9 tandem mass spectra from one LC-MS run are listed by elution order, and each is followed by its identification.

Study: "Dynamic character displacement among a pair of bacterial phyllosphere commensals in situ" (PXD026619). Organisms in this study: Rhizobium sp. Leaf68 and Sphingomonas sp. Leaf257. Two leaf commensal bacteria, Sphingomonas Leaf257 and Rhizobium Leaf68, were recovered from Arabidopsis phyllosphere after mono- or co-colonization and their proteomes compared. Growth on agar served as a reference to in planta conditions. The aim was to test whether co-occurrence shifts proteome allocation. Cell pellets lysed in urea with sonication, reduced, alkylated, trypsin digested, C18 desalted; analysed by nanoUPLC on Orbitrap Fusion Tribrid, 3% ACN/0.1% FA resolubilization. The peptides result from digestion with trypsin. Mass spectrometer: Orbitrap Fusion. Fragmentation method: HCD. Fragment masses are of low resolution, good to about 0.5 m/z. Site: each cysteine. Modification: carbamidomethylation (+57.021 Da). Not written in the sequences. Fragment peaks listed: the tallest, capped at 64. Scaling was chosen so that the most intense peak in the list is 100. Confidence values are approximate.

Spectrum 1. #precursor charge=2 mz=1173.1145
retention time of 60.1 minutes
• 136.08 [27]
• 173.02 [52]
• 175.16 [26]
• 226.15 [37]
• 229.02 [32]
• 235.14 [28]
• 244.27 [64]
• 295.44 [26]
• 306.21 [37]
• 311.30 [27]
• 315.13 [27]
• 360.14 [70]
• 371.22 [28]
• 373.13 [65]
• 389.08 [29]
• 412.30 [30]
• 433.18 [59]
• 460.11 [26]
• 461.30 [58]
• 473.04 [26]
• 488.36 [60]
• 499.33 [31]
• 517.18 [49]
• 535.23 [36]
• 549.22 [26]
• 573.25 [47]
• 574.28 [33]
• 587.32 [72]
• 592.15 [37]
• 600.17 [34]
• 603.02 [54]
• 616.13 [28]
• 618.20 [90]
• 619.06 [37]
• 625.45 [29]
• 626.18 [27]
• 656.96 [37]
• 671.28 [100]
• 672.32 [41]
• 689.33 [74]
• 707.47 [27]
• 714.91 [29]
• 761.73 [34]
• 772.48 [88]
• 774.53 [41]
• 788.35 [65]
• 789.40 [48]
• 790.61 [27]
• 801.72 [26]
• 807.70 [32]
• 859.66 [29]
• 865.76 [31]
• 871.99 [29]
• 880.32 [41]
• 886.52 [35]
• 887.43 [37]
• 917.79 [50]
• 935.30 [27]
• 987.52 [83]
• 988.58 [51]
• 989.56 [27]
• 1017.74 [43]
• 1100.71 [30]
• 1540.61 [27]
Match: TAAYAGTAVQTPILTNGQVQNAR (prob. 99%)
Peak annotations: 136.08 [Imm-Y], 173.02 [b_2], 175.16 [y_1], 226.15 [b_3-H2O], 244.27 [b_3], 360.14 [y_3], 389.08 [b_4-H2O], 460.11 [b_5-H2O], 488.36 [y_4], 517.18 [b_6-H2O], 535.23 [b_6], 587.32 [y_5], 689.33 [b_8-H2O], 707.47 [b_8], 772.48 [y_7], 788.35 [b_9-H2O], 886.52 [y_8], 987.52 [y_9], 988.58 [y_9 13C], 1100.71 [y_10]

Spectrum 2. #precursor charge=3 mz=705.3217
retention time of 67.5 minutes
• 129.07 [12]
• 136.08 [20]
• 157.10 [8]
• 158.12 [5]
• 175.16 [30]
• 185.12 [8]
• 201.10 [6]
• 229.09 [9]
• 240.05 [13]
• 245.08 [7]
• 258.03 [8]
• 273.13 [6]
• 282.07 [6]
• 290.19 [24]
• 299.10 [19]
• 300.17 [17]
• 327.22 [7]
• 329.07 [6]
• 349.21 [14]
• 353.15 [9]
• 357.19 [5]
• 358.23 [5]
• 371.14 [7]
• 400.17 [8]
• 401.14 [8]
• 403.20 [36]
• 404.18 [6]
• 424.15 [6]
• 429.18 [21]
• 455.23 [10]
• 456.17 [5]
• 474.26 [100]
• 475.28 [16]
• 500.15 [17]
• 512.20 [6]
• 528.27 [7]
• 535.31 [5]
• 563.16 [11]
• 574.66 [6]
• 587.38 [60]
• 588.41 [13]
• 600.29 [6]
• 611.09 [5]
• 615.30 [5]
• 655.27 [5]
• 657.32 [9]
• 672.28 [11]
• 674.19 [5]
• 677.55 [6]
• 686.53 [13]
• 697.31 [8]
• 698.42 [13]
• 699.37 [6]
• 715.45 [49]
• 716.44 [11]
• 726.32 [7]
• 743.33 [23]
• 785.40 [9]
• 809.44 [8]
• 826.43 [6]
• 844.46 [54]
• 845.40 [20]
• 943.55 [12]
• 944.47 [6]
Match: YYQGCAPSDEVEQLAIDR (prob. 99%)
Peak annotations: 136.08 [Imm-Y], 157.10 [y_1-H2O], 175.16 [y_1], 273.13 [y_2-NH3], 290.19 [y_2], 299.10 [a_2], 327.22 [b_2], 358.23 [y_6^2+], 403.20 [y_3], 404.18 [y_3 13C], 455.23 [b_3], 474.26 [y_4], 475.28 [y_4 13C], 512.20 [b_4], 587.38 [y_5], 588.41 [y_5 13C], 655.27 [b_5-NH3], 672.28 [b_5], 686.53 [y_12^2+], 698.42 [y_6-NH3], 699.37 [y_6-NH3 13C], 715.45 [y_6], 716.44 [y_6 13C], 726.32 [b_6-NH3], 743.33 [b_6], 826.43 [y_7-H2O], 844.46 [y_7], 845.40 [y_7 13C], 943.55 [y_8], 944.47 [y_8 13C]

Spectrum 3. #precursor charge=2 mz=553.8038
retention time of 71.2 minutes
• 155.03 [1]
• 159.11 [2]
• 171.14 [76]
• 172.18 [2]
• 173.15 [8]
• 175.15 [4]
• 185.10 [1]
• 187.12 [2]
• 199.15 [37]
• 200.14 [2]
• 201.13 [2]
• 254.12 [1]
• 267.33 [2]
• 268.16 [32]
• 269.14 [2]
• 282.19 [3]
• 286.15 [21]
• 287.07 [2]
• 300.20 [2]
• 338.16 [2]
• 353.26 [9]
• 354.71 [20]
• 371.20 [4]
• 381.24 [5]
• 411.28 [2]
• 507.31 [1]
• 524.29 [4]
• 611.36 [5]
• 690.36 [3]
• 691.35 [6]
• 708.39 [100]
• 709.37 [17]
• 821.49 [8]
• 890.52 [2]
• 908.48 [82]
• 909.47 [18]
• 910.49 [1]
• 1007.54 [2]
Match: VVSLPSWYR (prob. 99%)
Peak annotations: 159.11 [Imm-W], 171.14 [a_2], 175.15 [y_1], 199.15 [b_2], 268.16 [b_3-H2O], 286.15 [b_3], 338.16 [y_2], 354.71 [y_5^2+], 371.20 [a_4], 381.24 [b_4-H2O], 411.28 [y_6^2+], 507.31 [y_3-NH3], 524.29 [y_3], 611.36 [y_4], 690.36 [y_5-H2O], 691.35 [y_5-NH3], 708.39 [y_5], 709.37 [y_5 13C], 821.49 [y_6], 890.52 [y_7-H2O], 908.48 [y_7], 909.47 [y_7 13C]

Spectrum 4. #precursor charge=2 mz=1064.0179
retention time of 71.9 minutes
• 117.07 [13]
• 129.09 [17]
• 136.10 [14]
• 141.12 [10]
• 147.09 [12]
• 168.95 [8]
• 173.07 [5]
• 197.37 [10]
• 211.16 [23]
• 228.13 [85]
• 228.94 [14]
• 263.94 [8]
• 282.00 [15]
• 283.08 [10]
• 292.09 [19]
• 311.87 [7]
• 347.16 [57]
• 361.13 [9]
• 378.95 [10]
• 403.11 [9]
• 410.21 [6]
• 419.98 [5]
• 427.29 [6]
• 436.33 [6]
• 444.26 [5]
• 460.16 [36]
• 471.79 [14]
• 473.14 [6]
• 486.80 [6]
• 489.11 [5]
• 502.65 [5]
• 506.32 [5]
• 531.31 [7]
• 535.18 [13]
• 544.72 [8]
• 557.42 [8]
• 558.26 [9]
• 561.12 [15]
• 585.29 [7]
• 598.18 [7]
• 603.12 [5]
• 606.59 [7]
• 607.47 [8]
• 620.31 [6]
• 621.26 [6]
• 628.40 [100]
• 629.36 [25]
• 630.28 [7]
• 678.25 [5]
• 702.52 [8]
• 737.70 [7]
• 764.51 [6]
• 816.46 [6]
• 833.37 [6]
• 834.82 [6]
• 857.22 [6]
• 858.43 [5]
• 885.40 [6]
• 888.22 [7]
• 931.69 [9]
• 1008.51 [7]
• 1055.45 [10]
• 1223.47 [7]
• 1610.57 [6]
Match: VQYQSLDASSTDGFPALAEK (prob. 90%)
Peak annotations: 129.09 [y_1-H2O], 136.10 [Imm-Y], 147.09 [y_1], 211.16 [b_2-NH3], 228.13 [b_2], 347.16 [y_3], 460.16 [y_4], 531.31 [y_5], 628.40 [y_6], 629.36 [y_6 13C], 816.46 [b_7-H2O]

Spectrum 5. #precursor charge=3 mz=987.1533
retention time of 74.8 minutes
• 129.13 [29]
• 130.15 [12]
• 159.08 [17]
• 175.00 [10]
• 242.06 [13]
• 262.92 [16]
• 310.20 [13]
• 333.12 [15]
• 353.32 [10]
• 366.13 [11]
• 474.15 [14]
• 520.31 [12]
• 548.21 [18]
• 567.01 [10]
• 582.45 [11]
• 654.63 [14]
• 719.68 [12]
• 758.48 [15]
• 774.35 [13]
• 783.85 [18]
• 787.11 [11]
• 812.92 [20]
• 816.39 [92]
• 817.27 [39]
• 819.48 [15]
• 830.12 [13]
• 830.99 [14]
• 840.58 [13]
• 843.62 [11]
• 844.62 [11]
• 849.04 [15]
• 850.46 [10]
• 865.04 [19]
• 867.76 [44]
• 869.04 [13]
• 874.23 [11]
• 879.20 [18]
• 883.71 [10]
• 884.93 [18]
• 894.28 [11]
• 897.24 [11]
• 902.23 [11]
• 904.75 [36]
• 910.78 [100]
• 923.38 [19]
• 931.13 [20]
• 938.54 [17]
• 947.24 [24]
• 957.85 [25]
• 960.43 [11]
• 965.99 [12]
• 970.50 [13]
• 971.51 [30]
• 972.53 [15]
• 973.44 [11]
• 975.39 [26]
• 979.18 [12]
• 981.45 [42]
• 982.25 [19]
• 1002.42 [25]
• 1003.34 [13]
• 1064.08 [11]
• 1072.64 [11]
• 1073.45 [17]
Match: ETPIGQGKDGQDVYLKDIWPSNDEVR (prob. 90%)
Peak annotations: 159.08 [Imm-W], 175.00 [y_1], 310.20 [b_3-H2O], 816.39 [y_7], 817.27 [y_7 13C], 867.76 [y_14^2+], 910.78 [y_24^3+], 981.45 [precursor-H2O^3+], 1002.42 [y_8], 1003.34 [y_8 13C], 1072.64 [b_19^2+]

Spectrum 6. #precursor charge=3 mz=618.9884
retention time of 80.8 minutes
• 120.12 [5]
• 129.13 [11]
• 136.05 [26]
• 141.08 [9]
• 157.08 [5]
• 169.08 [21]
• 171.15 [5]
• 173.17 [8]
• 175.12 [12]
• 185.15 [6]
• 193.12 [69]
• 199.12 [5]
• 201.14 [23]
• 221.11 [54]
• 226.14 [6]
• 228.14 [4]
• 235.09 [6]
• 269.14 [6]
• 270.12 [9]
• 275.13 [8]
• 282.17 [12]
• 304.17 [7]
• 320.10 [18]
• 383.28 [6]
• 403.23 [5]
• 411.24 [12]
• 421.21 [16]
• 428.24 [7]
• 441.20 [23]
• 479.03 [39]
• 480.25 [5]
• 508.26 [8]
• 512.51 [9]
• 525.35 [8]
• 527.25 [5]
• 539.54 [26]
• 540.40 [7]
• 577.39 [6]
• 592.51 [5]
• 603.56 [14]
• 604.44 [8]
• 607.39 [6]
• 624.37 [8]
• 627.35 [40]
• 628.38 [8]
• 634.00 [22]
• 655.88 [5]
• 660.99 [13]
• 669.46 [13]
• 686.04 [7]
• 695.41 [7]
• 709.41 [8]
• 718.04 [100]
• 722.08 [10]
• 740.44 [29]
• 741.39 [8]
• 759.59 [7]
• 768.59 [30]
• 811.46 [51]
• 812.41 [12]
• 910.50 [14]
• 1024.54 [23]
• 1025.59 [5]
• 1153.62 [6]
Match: GYVTPALENVALWHER (prob. 99%)
Peak annotations: 136.05 [Imm-Y], 157.08 [y_1-H2O], 175.12 [y_1], 193.12 [a_2], 221.11 [b_2], 304.17 [y_2], 320.10 [b_3], 403.23 [b_4-H2O], 421.21 [b_4], 441.20 [y_3], 479.03 [y_12^3+], 577.39 [y_9^2+], 627.35 [y_4], 628.38 [y_4 13C], 634.00 [y_10^2+], 669.46 [y_11^2+], 718.04 [y_12^2+], 740.44 [y_5], 741.39 [y_5 13C], 759.59 [y_13-H2O^2+], 768.59 [y_13^2+], 811.46 [y_6], 812.41 [y_6 13C], 910.50 [y_7], 1024.54 [y_8], 1025.59 [y_8 13C], 1153.62 [y_9]

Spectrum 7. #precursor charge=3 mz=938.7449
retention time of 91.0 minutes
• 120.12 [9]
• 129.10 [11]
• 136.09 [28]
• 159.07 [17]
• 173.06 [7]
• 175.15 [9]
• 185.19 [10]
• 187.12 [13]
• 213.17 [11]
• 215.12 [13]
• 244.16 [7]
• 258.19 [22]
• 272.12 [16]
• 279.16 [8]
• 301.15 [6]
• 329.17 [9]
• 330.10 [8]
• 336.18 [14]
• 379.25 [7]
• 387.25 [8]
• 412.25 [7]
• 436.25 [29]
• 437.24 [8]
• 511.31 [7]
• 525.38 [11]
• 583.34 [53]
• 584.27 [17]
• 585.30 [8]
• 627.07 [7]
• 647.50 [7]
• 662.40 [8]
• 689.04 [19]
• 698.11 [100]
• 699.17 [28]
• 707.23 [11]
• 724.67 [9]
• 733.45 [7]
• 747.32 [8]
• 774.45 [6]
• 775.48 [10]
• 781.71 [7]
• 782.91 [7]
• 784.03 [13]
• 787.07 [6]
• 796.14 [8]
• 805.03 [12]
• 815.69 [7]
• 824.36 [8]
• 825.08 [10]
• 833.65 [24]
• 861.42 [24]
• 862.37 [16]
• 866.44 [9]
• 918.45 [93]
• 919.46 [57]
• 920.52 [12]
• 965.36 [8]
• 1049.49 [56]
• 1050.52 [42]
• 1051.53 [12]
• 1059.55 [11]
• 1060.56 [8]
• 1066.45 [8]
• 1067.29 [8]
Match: TGTATVNHDYGYDVDGVMGYDFGGFR (prob. 90%)
Peak annotations: 120.12 [Imm-F], 136.09 [Imm-Y], 159.07 [b_2], 175.15 [y_1], 379.25 [y_3], 436.25 [y_4], 437.24 [y_4 13C], 525.38 [y_9^2+], 583.34 [y_5], 584.27 [y_5 13C], 698.11 [b_13^2+], 825.08 [b_16-H2O^2+], 861.42 [y_7], 862.37 [y_7 13C], 918.45 [y_8], 919.46 [y_8 13C], 1049.49 [y_9], 1050.52 [y_9 13C]

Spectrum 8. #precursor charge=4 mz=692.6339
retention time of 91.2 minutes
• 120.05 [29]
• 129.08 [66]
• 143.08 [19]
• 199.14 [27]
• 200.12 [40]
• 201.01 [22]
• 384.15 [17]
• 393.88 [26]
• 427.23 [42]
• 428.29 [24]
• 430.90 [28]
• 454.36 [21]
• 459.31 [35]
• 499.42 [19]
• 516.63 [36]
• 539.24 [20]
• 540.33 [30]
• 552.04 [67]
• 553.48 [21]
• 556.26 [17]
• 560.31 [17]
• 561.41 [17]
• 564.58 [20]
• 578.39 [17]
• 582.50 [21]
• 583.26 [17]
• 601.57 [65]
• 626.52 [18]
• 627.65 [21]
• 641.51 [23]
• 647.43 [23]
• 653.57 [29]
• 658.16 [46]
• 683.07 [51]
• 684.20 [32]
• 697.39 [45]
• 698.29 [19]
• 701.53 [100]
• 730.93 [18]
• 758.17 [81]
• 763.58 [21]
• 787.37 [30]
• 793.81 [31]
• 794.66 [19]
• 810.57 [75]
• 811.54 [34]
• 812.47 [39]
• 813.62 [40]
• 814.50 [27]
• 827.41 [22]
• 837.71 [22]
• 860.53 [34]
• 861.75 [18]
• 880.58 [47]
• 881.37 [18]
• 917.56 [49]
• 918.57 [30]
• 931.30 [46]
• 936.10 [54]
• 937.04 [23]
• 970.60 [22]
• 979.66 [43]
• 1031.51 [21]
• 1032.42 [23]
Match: AAKPTLDLPTSSALSIVANGPANFAGRK (prob. 99%)
Peak annotations: 120.05 [Imm-F], 129.08 [y_1-H2O], 143.08 [b_2], 430.90 [y_8^2+], 454.36 [b_9^2+], 459.31 [y_9^2+], 552.04 [y_11^2+], 560.31 [y_5-H2O], 561.41 [y_5-NH3], 578.39 [y_5], 582.50 [b_6], 601.57 [y_12^2+], 627.65 [b_13^2+], 653.57 [y_20^3+], 658.16 [y_13^2+], 697.39 [b_7], 698.29 [b_7 13C], 701.53 [y_14^2+], 758.17 [y_15^2+], 763.58 [y_7], 793.81 [y_16^2+], 810.57 [b_8], 811.54 [b_8 13C], 860.53 [y_8], 880.58 [y_18^2+], 917.56 [y_9], 918.57 [y_9 13C], 931.30 [y_19^2+], 979.66 [y_20^2+], 1031.51 [y_10]

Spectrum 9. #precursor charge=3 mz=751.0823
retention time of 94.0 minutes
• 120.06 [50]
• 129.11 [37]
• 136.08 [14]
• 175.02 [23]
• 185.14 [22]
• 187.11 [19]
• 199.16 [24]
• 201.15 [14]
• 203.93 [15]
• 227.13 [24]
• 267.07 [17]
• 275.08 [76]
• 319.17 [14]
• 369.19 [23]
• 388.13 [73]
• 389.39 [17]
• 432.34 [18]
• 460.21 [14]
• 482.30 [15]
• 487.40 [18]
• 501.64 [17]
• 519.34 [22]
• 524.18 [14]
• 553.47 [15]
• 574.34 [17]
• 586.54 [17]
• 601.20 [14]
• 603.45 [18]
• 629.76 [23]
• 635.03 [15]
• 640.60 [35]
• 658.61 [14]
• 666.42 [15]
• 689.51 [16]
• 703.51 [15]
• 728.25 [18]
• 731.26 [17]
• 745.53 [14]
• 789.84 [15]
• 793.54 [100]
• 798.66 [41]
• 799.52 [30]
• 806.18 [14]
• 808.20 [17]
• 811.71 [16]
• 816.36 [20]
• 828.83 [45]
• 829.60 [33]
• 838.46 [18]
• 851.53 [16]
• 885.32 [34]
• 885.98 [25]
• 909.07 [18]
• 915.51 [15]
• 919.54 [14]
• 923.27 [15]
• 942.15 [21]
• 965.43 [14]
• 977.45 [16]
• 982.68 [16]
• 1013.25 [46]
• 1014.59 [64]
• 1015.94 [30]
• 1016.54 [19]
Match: LLAALLAPVEVDEGDRELATR (prob. 99%)
Peak annotations: 175.02 [y_1], 199.16 [a_2], 227.13 [b_2], 369.19 [b_4], 388.13 [y_10^3+], 460.21 [y_4], 482.30 [b_5], 487.40 [b_10-H2O^2+], 603.45 [b_12^2+], 666.42 [b_7], 793.54 [y_14^2+], 828.83 [y_15^2+], 885.32 [y_16^2+], 942.15 [y_17^2+], 977.45 [y_18^2+], 1013.25 [y_19^2+]